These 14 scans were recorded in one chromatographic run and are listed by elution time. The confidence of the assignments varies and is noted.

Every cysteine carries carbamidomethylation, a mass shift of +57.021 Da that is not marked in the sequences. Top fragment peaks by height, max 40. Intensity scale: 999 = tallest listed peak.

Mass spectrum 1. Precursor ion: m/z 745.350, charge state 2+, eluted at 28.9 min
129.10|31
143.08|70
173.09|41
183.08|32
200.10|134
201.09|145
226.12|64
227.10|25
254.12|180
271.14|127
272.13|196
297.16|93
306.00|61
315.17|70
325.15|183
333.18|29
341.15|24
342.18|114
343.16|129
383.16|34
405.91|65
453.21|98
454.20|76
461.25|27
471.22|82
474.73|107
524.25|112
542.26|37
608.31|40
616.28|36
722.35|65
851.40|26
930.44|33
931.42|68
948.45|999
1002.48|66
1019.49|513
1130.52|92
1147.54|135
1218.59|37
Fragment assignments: y3+ 333.18, y5+ 608.31, y6+ 722.35, y7+ 851.40, y8+ 948.45, y8++ 474.73, y9+ 1019.49, y10+ 1147.54, y11+ 1218.59, b2+ 201.09, b3+ 272.13, b4+ 343.16, b5+ 471.22, b6+ 542.26, y1-H2O+ 129.10, y3-H2O+ 315.17, y8-H2O+ 930.44, y8-NH3+ 931.42, y10-NH3+ 1130.52, b2-H2O+ 183.08, b3-H2O+ 254.12, b4-H2O+ 325.15, b5-H2O+ 453.21, b5-NH3+ 454.20, b6-H2O+ 524.25, a2+ 173.09, internal-AA 143.08, internal-AQ 200.10, internal-PE 227.10, internal-AAQ 271.14, internal-QAP 297.16, internal-PEN 341.15, internal-AAAQ 342.18, internal-PENFQ 616.28
Call: Q(+0.98)AAAQAPENFQEGK (prob. 90%)
PTMs: deamidation on Q1
Calculated monoisotopic mass: 1488.6845 Da
Protein match: Transcription initiation factor TFIID subunit 7-like (TAF7L, Q5H9L4)
Observed mass: 1488.685 Da

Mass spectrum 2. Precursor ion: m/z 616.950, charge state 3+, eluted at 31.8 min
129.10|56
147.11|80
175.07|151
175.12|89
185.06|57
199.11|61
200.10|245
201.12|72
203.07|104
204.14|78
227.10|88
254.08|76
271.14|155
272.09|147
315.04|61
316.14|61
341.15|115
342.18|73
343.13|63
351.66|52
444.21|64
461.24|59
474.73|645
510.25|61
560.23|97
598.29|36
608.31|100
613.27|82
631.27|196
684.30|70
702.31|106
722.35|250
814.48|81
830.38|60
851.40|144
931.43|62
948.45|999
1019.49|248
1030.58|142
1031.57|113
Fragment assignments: y1+ 147.11, y2+ 204.14, y4+ 461.24, y5+ 608.31, y6+ 722.35, y7+ 851.40, y8+ 948.45, y8++ 474.73, y9+ 1019.49, y9++ 510.25, b2+ 203.07, b6+ 560.23, b7+ 631.27, b8+ 702.31, b9+ 830.38, y1-H2O+ 129.10, y4-NH3+ 444.21, y8-NH3+ 931.43, b2-H2O+ 185.06, b3-H2O+ 272.09, b4-H2O+ 343.13, b7-H2O+ 613.27, b8-H2O+ 684.30, a2+ 175.07, internal-PE-CO 199.11, internal-AQ 200.10, internal-PE 227.10, internal-AQA 271.14, internal-PEN 341.15, internal-AQAA 342.18
Call: DSSAQAAAQAPENFQEGK (prob. 90%)
PTMs: none
Calculated monoisotopic mass: 1847.8286 Da
Protein match: Transcription initiation factor TFIID subunit 7-like (TAF7L, Q5H9L4)
Observed mass: 1847.828 Da

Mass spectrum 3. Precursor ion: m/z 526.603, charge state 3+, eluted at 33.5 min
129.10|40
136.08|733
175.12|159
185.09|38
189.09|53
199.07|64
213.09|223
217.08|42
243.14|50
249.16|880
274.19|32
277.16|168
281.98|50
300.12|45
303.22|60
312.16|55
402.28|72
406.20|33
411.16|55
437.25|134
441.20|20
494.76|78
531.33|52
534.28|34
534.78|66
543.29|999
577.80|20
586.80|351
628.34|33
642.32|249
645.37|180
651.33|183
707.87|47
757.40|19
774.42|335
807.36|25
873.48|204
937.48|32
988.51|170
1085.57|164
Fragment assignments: y1+ 175.12, y2+ 303.22, y3+ 402.28, y4+ 531.33, y5+ 645.37, y6+ 774.42, y7+ 873.48, y7++ 437.25, y8+ 988.51, y8++ 494.76, y9+ 1085.57, y9++ 543.29, y10++ 586.80, y11++ 651.33, y12++ 707.87, b2+ 277.16, b3+ 406.20, y5-NH3+ 628.34, y6-NH3+ 757.40, y9-H2O++ 534.28, y9-NH3++ 534.78, y10-H2O++ 577.80, y11-H2O++ 642.32, a2+ 249.16, internal-SP 185.09, internal-ES-CO 189.09, internal-ES-H2O 199.07, internal-PD 213.09, internal-ES 217.08, internal-IE 243.14, internal-SPD 300.12, internal-PDV 312.16, internal-PDVE 441.20, imm. Y 136.08
Call: YIESPDVENEVKR (prob. 99%)
PTMs: none
Calculated monoisotopic mass: 1576.7733 Da
Protein match: Transcription initiation factor TFIID subunit 7-like (TAF7L, Q5H9L4)
Observed mass: 1576.787 Da

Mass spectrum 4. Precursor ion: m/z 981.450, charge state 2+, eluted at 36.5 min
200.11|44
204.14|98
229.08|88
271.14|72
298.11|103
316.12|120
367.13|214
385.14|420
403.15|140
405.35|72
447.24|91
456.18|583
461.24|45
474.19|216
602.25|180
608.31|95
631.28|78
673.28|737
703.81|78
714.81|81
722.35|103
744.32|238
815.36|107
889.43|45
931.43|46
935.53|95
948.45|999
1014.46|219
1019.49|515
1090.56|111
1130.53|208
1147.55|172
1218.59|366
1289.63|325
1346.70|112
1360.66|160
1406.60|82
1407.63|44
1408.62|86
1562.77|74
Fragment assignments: y2+ 204.14, y4+ 461.24, y5+ 608.31, y6+ 722.35, y8+ 948.45, y9+ 1019.49, y10+ 1147.55, y11+ 1218.59, y12+ 1289.63, y13+ 1360.66, b2+ 229.08, b3+ 316.12, b4+ 403.15, b5+ 474.19, b6+ 602.25, b7+ 673.28, b8+ 744.32, b9+ 815.36, b11+ 1014.46, y8-NH3+ 931.43, y10-NH3+ 1130.53, b3-H2O+ 298.11, b4-H2O+ 385.14, b5-H2O+ 456.18, internal-AQ 200.11, internal-AQA 271.14
Call: (+42.01)-ADSSAQAAAQAPENFQEGK (prob. 99%)
PTMs: acetylation on the N-terminus
Calculated monoisotopic mass: 1960.8763 Da
Protein match: Transcription initiation factor TFIID subunit 7-like (TAF7L, Q5H9L4)
Observed mass: 1960.885 Da

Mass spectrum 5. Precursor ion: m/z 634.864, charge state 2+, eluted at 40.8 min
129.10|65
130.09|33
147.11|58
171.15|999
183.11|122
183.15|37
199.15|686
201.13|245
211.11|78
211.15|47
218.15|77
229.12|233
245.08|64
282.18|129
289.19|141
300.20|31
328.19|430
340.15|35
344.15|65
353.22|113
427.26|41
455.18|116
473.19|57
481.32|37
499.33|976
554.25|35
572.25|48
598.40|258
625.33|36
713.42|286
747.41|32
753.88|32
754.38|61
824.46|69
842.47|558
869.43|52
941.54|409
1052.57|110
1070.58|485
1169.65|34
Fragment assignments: y1+ 147.11, y2+ 218.15, y3+ 289.19, y5+ 499.33, y6+ 598.40, y7+ 713.42, y8+ 842.47, y9+ 941.54, y10+ 1070.58, y11+ 1169.65, b2+ 199.15, b3+ 328.19, b4+ 427.26, y1-H2O+ 129.10, y1-NH3+ 130.09, y2-NH3+ 201.13, y8-H2O+ 824.46, y10-H2O+ 1052.57, a2+ 171.15, a3+ 300.20, internal-PL-CO 183.15, internal-VE-H2O 211.11, internal-PL 211.15, internal-VE 229.12, internal-ED 245.08, internal-PLA 282.18, internal-VED 344.15, internal-PLAA 353.22, internal-EVED 473.19
Call: VVEVEDVPLAAK (prob. 99%)
PTMs: none
Calculated monoisotopic mass: 1267.7024 Da
Protein match: Transcription initiation factor TFIID subunit 7-like (TAF7L, Q5H9L4)
Observed mass: 1267.713 Da

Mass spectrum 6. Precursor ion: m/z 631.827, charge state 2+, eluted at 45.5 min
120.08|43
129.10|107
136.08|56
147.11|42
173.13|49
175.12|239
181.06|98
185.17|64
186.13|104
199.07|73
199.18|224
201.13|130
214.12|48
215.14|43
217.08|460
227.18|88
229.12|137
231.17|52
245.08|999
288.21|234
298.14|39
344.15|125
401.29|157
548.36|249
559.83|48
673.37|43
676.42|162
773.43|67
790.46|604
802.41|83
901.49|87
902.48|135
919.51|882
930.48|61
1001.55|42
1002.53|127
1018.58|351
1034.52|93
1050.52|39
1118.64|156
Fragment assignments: y1+ 175.12, y2+ 288.21, y3+ 401.29, y4+ 548.36, y5+ 676.42, y6+ 790.46, y7+ 919.51, y8+ 1018.58, b2+ 245.08, b3+ 344.15, y6-NH3+ 773.43, y7-H2O+ 901.49, y7-NH3+ 902.48, y8-NH3+ 1001.55, a2+ 217.08, internal-IL-CO 199.18, internal-EV-CO 201.13, internal-IL 227.18, internal-EV 229.12, imm. F 120.08
Call: DEVENQFILR (prob. 99%)
PTMs: none
Calculated monoisotopic mass: 1261.6303 Da
Protein match: Transcription initiation factor TFIID subunit 7-like (TAF7L, Q5H9L4)
Observed mass: 1261.639 Da

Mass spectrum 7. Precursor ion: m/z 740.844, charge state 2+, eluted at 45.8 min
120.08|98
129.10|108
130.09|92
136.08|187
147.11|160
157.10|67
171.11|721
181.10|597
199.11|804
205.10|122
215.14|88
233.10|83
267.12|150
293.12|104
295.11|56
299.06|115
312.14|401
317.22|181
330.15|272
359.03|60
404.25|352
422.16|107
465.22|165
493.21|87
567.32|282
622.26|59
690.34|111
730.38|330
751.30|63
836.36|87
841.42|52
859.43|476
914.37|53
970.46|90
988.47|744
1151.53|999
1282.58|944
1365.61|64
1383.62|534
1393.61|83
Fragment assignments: y1+ 147.11, y3+ 317.22, y4+ 404.25, y5+ 567.32, y6+ 730.38, y7+ 859.43, y8+ 988.47, y9+ 1151.53, y10+ 1282.58, y11+ 1383.62, b2+ 199.11, b3+ 330.15, b4+ 493.21, b5+ 622.26, b6+ 751.30, b7+ 914.37, y1-H2O+ 129.10, y1-NH3+ 130.09, y7-H2O+ 841.42, y8-H2O+ 970.46, y11-H2O+ 1365.61, b2-H2O+ 181.10, b3-H2O+ 312.14, a2+ 171.11, a4+ 465.22, internal-TM-CO 205.10, internal-TM 233.10, internal-MY-CO 267.12, internal-YE 293.12, internal-MY 295.11, internal-YEE 422.16, imm. Y 136.08
Call: PTMYEEYYSGLK (prob. 99%)
PTMs: none
Calculated monoisotopic mass: 1479.6592 Da
Protein match: Transcription initiation factor TFIID subunit 5 (TAF5, Q15542)
Observed mass: 1479.673 Da

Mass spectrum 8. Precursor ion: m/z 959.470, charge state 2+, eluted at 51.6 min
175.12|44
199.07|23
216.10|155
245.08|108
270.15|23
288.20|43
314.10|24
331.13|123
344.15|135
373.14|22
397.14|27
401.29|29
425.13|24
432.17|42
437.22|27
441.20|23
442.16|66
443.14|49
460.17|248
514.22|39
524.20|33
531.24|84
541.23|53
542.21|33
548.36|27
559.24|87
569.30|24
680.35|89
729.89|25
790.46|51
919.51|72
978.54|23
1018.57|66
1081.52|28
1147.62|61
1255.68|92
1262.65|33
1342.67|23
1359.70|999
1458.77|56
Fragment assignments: y1+ 175.12, y2+ 288.20, y3+ 401.29, y4+ 548.36, y6+ 790.46, y7+ 919.51, y8+ 1018.57, y9+ 1147.62, y10+ 1262.65, y11+ 1359.70, y11++ 680.35, y12+ 1458.77, y12++ 729.89, b2+ 216.10, b3+ 331.13, b4+ 460.17, b5+ 559.24, y11-NH3+ 1342.67, b2-NH3+ 199.07, b3-NH3+ 314.10, b4-H2O+ 442.16, b4-NH3+ 443.14, b5-H2O+ 541.23, b5-NH3+ 542.21, a4+ 432.17, a5+ 531.24, internal-DE 245.08, internal-DEV 344.15, internal-QDE 373.14, internal-DEVP 441.20
Call: SQDEVPDEVENQFILR (prob. 99%)
PTMs: none
Calculated monoisotopic mass: 1916.9116 Da
Protein match: Transcription initiation factor TFIID subunit 7-like (TAF7L, Q5H9L4)
Observed mass: 1916.925 Da

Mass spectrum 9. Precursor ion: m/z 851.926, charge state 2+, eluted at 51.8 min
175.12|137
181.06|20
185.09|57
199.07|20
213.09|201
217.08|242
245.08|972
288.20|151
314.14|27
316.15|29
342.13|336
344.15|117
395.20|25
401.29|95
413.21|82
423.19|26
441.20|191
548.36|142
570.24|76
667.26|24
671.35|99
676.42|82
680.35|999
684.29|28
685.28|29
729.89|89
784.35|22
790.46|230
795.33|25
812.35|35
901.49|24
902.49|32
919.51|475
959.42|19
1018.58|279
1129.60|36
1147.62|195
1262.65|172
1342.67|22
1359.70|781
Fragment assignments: y1+ 175.12, y2+ 288.20, y3+ 401.29, y4+ 548.36, y5+ 676.42, y6+ 790.46, y7+ 919.51, y8+ 1018.58, y9+ 1147.62, y10+ 1262.65, y11+ 1359.70, y11++ 680.35, y12++ 729.89, b2+ 245.08, b3+ 344.15, b4+ 441.20, b6+ 685.28, b7+ 784.35, y7-H2O+ 901.49, y9-H2O+ 1129.60, y11-NH3+ 1342.67, y11-H2O++ 671.35, b4-H2O+ 423.19, b6-H2O+ 667.26, a2+ 217.08, a3+ 316.15, a4+ 413.21, internal-PD-CO 185.09, internal-PD 213.09, internal-PDE 342.13, internal-PDEVE 570.24, internal-PDEVEN 684.29
Call: DEVPDEVENQFILR (prob. 99%)
PTMs: none
Calculated monoisotopic mass: 1701.8210 Da
Protein match: Transcription initiation factor TFIID subunit 7-like (TAF7L, Q5H9L4)
Observed mass: 1701.837 Da

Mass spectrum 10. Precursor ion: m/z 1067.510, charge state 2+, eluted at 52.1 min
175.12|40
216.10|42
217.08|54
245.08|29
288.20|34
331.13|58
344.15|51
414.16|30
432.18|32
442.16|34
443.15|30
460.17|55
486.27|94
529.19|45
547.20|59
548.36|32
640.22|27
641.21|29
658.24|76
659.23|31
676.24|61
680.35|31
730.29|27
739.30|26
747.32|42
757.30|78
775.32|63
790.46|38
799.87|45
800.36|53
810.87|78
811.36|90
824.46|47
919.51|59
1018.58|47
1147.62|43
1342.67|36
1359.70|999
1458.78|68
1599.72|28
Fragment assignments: y1+ 175.12, y2+ 288.20, y4+ 548.36, y6+ 790.46, y7+ 919.51, y8+ 1018.58, y9+ 1147.62, y11+ 1359.70, y11++ 680.35, y12+ 1458.78, b2+ 217.08, b4+ 432.18, b5+ 547.20, b6+ 676.24, b7+ 775.32, y11-NH3+ 1342.67, b4-H2O+ 414.16, b5-H2O+ 529.19, b6-H2O+ 658.24, b7-H2O+ 757.30, a7+ 747.32, internal-SQ 216.10, internal-DE 245.08, internal-SQD 331.13, internal-DEV 344.15, internal-ESQD 460.17
Call: SESQDEVPDEVENQFILR (prob. 99%)
PTMs: none
Calculated monoisotopic mass: 2132.9862 Da
Protein match: Transcription initiation factor TFIID subunit 7-like (TAF7L, Q5H9L4)
Observed mass: 2133.005 Da

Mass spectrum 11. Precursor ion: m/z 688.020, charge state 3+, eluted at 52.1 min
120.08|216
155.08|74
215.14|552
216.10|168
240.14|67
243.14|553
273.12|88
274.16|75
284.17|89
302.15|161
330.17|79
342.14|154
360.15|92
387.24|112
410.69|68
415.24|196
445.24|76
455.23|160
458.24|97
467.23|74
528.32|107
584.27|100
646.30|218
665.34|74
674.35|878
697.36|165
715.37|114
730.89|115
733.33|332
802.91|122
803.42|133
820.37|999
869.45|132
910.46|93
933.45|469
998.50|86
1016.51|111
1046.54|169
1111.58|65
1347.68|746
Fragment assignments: y2+ 284.17, y4+ 458.24, y6+ 646.30, y7+ 733.33, y8+ 820.37, y8++ 410.69, y9+ 933.45, y9++ 467.23, y10+ 1046.54, y13+ 1347.68, y13++ 674.35, y14++ 730.89, y16++ 802.91, y18++ 910.46, b2+ 243.14, b3+ 330.17, b7+ 715.37, b9+ 869.45, b10+ 1016.51, y13-H2O++ 665.34, b6-H2O+ 584.27, b7-H2O+ 697.36, b10-H2O+ 998.50, b11-H2O+ 1111.58, a2+ 215.14, internal-PG 155.08, internal-SQ 216.10, internal-SQG 273.12, internal-PGF 302.15, internal-SQGS 360.15, internal-IPGF 415.24, internal-PGFLI 528.32, imm. F 120.08, y16++ M+1 803.42
Call: IESQGSIPGFLISSGMSSHK (prob. 99%)
PTMs: none
Calculated monoisotopic mass: 2061.0201 Da
Protein match: Transcription initiation factor TFIID subunit 7-like (TAF7L, Q5H9L4)
Observed mass: 2061.038 Da

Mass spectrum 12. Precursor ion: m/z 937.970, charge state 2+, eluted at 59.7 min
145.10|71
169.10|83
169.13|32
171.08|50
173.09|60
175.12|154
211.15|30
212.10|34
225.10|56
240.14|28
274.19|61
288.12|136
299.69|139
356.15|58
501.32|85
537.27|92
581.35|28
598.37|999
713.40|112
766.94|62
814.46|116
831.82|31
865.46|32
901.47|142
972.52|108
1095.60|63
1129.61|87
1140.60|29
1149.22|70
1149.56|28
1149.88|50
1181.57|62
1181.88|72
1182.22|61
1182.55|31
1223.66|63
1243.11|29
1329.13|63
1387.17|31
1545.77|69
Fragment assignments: y1+ 175.12, y2+ 274.19, y4+ 501.32, y5+ 598.37, y6+ 713.40, y7+ 814.46, y8+ 901.47, y9+ 972.52, y11+ 1140.60, y5-NH3+ 581.35, internal-PA 169.10, internal-PN 212.10, internal-PAA 240.14, internal-PEE 356.15
Call: (+42.01)-HLSPEEPAASTDPNIVR (prob. 99%)
PTMs: acetylation on the N-terminus
Calculated monoisotopic mass: 1873.9170 Da
Protein match: Transcription initiation factor TFIID subunit 7-like (TAF7L, Q5H9L4)
Observed mass: 1873.925 Da

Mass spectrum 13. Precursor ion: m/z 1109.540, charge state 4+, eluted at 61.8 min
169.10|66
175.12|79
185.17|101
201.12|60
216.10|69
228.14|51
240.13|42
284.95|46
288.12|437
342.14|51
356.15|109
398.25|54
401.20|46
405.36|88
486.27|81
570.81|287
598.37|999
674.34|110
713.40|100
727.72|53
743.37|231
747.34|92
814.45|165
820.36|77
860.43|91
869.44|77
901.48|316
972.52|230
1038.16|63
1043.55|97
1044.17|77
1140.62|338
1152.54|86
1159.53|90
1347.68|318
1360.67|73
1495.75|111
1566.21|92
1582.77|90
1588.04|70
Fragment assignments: y1+ 175.12, y5+ 598.37, y6+ 713.40, y7+ 814.45, y8+ 901.48, y9+ 972.52, y10+ 1043.55, y11+ 1140.62, y11++ 570.81, y14+ 1495.75, y15+ 1582.77, y22++ 1152.54, b4-H2O++ 228.14, internal-PA 169.10, internal-IS 201.12, internal-SQ 216.10, internal-PAA 240.13, internal-TAD 288.12, internal-PEE 356.15
Call: DKKTFYKTADISQMLVCTADGDIHLSPEEPAASTDPNIVR picked at isotope +1 (prob. 60%); or DKKTFYKTADISQ(+0.98)MLVCTADGDIHLSPEEPAASTDPNIVR (prob. 25%)
A deamidated peptide is hard to tell from a heavier isotope of the unmodified one.
Protein match: Transcription initiation factor TFIID subunit 7-like (TAF7L, Q5H9L4)
Observed mass: 4434.131 Da (M+1 peak)

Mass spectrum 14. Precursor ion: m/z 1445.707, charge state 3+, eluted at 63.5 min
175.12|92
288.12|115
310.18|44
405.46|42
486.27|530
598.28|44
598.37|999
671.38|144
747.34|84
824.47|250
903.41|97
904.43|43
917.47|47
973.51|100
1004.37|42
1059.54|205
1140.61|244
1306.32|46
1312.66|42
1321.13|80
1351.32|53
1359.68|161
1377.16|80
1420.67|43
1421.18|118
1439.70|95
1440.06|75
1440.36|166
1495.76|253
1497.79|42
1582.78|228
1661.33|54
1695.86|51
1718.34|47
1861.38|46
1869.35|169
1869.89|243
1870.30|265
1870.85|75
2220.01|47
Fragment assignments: y1+ 175.12, y5+ 598.37, y11+ 1140.61, y14+ 1495.76, y15+ 1582.78, y16+ 1695.86, y18++ 973.51, y20++ 1059.54, parent-H2O+++ 1439.70, parent-NH3+++ 1440.06, internal-TAD 288.12
Call: KKTFYKTADISQM(+15.99)LVCTADGDIHLSPEEPAASTDPNIVR (prob. 60%); or none of these (prob. 40%)
Observed mass: 4334.099 Da

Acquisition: Species of origin: Homo sapiens. Spectra were acquired by HCD fragmentation.